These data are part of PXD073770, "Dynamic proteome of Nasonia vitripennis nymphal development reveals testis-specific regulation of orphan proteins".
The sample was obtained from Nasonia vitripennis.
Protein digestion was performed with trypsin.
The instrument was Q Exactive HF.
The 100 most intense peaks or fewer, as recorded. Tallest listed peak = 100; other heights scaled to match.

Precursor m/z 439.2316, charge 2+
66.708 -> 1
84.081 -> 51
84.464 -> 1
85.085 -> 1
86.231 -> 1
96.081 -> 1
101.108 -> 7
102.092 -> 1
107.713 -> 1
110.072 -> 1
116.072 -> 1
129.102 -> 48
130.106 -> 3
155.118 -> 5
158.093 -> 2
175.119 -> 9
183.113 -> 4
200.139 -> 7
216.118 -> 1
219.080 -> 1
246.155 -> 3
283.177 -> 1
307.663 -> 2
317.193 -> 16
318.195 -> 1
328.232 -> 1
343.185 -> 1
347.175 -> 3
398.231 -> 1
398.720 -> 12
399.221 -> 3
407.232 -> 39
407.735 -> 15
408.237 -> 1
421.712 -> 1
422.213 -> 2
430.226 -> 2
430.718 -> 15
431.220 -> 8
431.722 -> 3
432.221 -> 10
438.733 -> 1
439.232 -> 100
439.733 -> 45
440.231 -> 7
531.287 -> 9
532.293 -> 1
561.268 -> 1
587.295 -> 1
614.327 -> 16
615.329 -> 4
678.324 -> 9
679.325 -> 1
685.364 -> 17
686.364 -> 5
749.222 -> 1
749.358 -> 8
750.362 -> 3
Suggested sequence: KAM[+15.9949]VDAAR
How sure: firm
PTMs: oxidation on M3; Molecular formula: C35H64N12O12S; Precursor error: -0.1 ppm; Bond coverage: 7 of 7; Observed mass: 876.449 Da; Residues whose order the peaks leave open: none
What each peak is: 84.081 immonium K-NH3, 85.085 immonium K-NH3 isotope, 101.108 a1, 158.093 y1-NH3, 175.119 y1, 183.113 b2-NH3, 200.139 b2, 246.155 y2, 283.177 b3-CH4SO, 317.193 y3, 318.195 y3 isotope, 347.175 b3, 407.232 precursor-CH4SO^2, 407.735 precursor-CH4SO^2 isotope, 408.237 precursor-CH4SO^2 2nd isotope, 430.226 precursor-H2O^2, 430.718 precursor-NH3^2, 431.220 precursor-NH3^2 isotope, 431.722 precursor-NH3^2 2nd isotope, 432.221 y4, 439.232 precursor^2, 439.733 precursor^2 isotope, 440.231 precursor^2 2nd isotope, 531.287 y5, 532.293 y5 isotope, 561.268 b5, 614.327 y6-CH4SO, 615.329 y6-CH4SO isotope, 678.324 y6, 679.325 y6 isotope, 685.364 y7-CH4SO, 686.364 y7-CH4SO isotope, 749.358 y7, 750.362 y7 isotope